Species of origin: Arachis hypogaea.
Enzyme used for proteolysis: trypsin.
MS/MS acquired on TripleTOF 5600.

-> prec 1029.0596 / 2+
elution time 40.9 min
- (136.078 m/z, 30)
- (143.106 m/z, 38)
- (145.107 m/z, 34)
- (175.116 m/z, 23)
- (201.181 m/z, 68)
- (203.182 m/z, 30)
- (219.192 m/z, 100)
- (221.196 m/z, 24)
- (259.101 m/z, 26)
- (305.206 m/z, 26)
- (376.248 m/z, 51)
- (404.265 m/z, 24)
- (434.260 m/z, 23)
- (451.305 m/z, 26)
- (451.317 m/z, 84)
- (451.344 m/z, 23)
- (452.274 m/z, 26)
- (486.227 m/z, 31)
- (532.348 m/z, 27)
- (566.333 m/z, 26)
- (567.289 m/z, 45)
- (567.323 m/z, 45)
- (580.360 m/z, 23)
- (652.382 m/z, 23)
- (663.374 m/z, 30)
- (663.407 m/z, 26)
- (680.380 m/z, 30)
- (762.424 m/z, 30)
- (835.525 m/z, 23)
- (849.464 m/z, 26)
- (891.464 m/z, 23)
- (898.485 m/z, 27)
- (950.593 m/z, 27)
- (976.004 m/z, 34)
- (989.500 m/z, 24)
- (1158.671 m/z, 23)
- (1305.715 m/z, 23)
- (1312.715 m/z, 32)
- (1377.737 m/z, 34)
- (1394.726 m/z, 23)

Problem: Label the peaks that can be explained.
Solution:
451.32: y1 +K[iTRAQ8plex]
566.33: y2 +D
1394.73: y10
376.25: b1 +[iTRAQ8plex]-A
532.35: b3 +GV
663.37: b4 +M
762.42: b5 +V
849.46: b6 +S
1377.74: y10-NH3
305.21: cleaved tag

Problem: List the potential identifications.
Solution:
  [iTRAQ8plex]-AGVMVSSVDDLIDK[iTRAQ8plex]: 99%

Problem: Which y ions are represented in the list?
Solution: y1, y2 and y10.

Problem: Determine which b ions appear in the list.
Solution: b1, b3, b4, b5 and b6.

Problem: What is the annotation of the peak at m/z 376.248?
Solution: At m/z 376.248: b1, corresponding to the first residue (A), charge 1+.

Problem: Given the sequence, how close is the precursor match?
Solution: -14.1 ppm, based on a calculated m/z of 1029.0741.